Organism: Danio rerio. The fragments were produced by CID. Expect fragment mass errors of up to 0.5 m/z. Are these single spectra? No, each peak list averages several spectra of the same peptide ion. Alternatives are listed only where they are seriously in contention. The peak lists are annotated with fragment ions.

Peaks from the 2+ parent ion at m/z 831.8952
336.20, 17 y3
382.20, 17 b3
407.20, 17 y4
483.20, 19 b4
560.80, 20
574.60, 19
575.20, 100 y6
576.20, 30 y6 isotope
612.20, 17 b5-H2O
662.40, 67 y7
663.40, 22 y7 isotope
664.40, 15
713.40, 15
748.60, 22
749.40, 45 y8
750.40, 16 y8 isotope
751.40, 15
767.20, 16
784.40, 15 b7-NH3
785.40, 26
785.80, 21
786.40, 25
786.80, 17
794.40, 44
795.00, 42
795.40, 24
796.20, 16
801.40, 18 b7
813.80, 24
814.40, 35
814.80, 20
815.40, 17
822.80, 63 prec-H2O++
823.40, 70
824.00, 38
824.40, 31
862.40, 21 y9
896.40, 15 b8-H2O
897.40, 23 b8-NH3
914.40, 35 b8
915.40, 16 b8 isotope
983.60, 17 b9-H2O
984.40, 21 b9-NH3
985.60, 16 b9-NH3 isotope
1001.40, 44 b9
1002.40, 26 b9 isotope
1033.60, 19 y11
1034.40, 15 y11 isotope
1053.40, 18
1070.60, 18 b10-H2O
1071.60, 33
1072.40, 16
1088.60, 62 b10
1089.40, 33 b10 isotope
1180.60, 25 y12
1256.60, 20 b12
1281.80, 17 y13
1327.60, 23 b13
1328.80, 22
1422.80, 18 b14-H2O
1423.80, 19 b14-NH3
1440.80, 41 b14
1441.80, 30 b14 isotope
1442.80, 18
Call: YFATFGNLSSPAAIM[+15.9949]G [0.99]
PTMs: oxidation on M15; Elemental formula: C76H111N17O23S; Theoretical neutral mass: 1661.7759 Da; Intensity explained: 60%; Residues whose order the peaks leave open: Y1-A3, G6-N7, P11-A12, M15-G16